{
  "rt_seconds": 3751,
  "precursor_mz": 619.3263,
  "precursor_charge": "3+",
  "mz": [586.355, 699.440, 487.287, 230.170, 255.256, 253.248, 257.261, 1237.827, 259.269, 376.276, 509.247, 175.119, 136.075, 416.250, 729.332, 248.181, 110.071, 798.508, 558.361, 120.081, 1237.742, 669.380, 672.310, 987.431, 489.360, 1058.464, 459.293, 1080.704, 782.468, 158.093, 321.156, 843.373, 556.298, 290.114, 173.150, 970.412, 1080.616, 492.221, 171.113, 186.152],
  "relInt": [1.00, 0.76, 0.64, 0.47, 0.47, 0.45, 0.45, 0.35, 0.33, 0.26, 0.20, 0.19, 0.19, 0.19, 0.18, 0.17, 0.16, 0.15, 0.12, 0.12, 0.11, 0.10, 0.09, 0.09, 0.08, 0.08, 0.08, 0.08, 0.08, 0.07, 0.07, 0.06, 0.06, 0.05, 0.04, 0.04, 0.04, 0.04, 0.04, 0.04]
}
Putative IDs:
  [TMT6plex]-WAVLVAGSNGYGNYR [high, 99%]
Modified residues: a TMT 6/10/11-plex tag on the N-terminus | Chemical formula: C82[13C]4H127N22[15N]O23 | Monoisotopic mass: 1854.9580 Da | Precursor error: -0.5 ppm | Species: Pisum sativum | Neutral mass: 1854.957 Da
Annotated peaks: [(136.075, "Y immonium"), (158.093, "y1-NH3+"), (171.113, "int(AV)"), (175.119, "y1+"), (230.170, "intact tag"), (321.156, "y2-NH3+"), (416.250, "b1+"), (459.293, "a2+"), (487.287, "b2+"), (492.221, "y4-NH3+"), (509.247, "y4+"), (558.361, "a3+"), (586.355, "b3+"), (672.310, "y5+"), (699.440, "b4+"), (729.332, "y6+"), (798.508, "b5+"), (843.373, "y7+"), (987.431, "y9+"), (1058.464, "y10+")]

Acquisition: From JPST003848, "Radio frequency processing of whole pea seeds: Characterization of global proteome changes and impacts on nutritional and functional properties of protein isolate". The sample was prepared from Lathyrus oleraceus subsp. oleraceus. Sample conditions: material: seed protein isolate. Peptides were produced with trypsin as the protease. Measurements were performed with Q Exactive as the instrument.